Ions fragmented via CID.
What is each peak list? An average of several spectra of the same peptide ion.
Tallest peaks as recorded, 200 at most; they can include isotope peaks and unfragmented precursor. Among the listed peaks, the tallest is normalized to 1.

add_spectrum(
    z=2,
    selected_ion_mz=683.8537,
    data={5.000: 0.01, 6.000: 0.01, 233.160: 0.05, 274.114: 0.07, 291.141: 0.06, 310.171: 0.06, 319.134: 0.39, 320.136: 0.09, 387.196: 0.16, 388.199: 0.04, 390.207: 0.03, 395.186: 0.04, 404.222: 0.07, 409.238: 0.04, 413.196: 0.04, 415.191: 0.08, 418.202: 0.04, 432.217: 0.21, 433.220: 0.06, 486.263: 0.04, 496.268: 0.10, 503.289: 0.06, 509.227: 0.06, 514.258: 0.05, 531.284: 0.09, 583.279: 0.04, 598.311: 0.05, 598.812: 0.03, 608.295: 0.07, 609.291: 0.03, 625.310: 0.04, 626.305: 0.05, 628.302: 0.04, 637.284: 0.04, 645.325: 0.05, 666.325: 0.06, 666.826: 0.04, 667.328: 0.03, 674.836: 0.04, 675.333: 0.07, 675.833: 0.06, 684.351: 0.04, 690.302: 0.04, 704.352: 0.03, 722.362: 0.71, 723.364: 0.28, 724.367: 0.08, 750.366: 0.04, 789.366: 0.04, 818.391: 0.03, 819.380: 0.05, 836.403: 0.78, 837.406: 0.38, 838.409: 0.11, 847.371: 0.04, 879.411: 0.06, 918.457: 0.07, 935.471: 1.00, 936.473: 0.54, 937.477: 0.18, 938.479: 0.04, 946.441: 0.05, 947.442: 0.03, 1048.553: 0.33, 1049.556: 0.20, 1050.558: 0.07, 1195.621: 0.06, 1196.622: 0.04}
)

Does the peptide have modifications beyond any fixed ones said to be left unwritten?
No reportable modification.

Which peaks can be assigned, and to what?
310.171	y2 +YK
409.238	y3 +V
496.268	y4 +S
625.310	y5 +E
722.362	y6 +P
836.403	y7 +N
935.471	y8 +V
1048.553	y9 +I
1195.621	y10 +F
598.311	y10^2
319.134	b3 +GNF
432.217	b4 +I
531.284	b5 +V
645.325	b6 +N
704.352	y6-18
818.391	y7-18
819.380	y7-17
415.191	b4-17
514.258	b5-17
628.302	b6-17
291.141	a3
404.222	a4
503.289	a5
674.836	precursor-18^2
675.333	precursor-17^2
413.196	internal PESV
320.136	b3 iso1
433.220	b4 iso1
598.812	y10^2 iso1
675.833	precursor-17^2 iso1
723.364	y6 iso1
724.367	y6 iso2
837.406	y7 iso1
838.409	y7 iso2
936.473	y8 iso1
937.477	y8 iso2
938.479	y8 iso3
1049.556	y9 iso1
1050.558	y9 iso2
1196.622	y10 iso1

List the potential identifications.
GNFIVNPESVYK, secure, 99%

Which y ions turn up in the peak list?
y2, y3, y4, y5, y6, y7, y8, y9 and y10.